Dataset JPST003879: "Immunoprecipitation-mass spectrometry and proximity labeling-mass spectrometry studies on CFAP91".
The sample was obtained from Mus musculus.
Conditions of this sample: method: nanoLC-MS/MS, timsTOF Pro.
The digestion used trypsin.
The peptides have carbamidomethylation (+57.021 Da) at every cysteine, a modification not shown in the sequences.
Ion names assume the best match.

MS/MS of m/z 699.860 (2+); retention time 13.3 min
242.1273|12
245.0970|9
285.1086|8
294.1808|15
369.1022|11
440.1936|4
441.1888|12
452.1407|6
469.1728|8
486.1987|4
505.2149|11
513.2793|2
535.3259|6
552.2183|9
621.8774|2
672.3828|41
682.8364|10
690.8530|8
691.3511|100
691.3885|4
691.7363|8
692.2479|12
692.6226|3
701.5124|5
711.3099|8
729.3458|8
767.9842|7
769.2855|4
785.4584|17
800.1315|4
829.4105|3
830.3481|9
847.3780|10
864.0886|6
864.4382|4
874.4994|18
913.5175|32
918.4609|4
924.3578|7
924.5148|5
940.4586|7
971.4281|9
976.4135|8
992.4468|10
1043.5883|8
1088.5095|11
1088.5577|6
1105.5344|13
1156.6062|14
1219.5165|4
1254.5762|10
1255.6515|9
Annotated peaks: y2 at 294.1808, b4-NH3 at 469.1728, b4 at 486.1987, y8-NH3 2+ at 513.2793, y4 at 535.3259, y5 at 672.3828, parent-H2O 2+ at 690.8530, parent-NH3 2+ at 691.3511, y6 at 785.4584, b7-NH3 at 847.3780, y7 at 913.5175, b8 at 992.4468, b9-NH3 at 1088.5095, b9 at 1105.5344, y9 at 1156.6062
Leading candidate: QNNEQLHQLFK
Reliability: 99%
Molecular formula: C61H95N19O19
Monoisotopic mass: 1397.7052 Da
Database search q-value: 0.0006
Neutral mass: 1397.705 Da
Order not shown by the fragments: Q1-N2, N3-E4, F10-K11